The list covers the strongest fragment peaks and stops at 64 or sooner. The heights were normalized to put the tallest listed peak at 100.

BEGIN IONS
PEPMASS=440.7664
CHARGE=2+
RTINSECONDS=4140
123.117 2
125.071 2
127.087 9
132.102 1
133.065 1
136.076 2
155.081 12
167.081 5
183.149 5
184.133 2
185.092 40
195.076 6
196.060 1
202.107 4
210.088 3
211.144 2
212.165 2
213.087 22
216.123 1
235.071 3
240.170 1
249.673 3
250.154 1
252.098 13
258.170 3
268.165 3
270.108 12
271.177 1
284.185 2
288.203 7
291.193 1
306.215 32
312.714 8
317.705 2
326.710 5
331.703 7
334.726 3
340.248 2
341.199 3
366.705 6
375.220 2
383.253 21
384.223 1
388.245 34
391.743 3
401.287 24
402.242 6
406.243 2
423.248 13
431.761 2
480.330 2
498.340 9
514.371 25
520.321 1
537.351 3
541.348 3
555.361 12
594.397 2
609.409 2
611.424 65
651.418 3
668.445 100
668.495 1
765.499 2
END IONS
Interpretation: DPGPILRI (confidence 99%)
Modifications: none | Chemical formula: C40H69N11O11 | Calculated mass: 879.5178 Da | Precursor mass error: +0.5 ppm | Cleavages seen: 7 of 7 | Source protein: TPR and ankyrin repeat-containing protein 1 (TRANK1, O15050) | Residues: 2089-2096 | Organism: Homo sapiens | Neutral mass: 879.518 Da | Order not fixed by the main ion series: none
Matched peaks: internal PG-CO = 127.087; y_1 = 132.102; internal PG = 155.081; internal PI-CO = 183.149; a_2 = 185.092; b_2-H2O = 195.076; internal PI = 211.144; b_2 = 213.087; b_3-H2O = 252.098; internal GPI = 268.165; b_3 = 270.108; y_2-NH3 = 271.177; y_2 = 288.203; y_5^2 = 306.215; y_6^2 = 334.726; b_7-NH3^2 = 366.705; b_7^2 = 375.220; y_7^2 = 383.253; y_3 = 401.287; parent-H2O^2 = 431.761; internal PILR = 480.330; y_4 = 514.371; y_5-NH3 = 594.397; y_5 = 611.424; y_6-NH3 = 651.418; y_6 = 668.445; y_7 = 765.499

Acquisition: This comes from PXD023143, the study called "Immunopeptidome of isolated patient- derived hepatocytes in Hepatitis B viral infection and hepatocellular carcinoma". Taxonomy: Homo sapiens. Sample conditions: extract: HLA-I bound peptides (immunoprecipitation). Enzyme field: none; sample not digested. MS2 spectra: HCD, acquired on Orbitrap Fusion Lumos.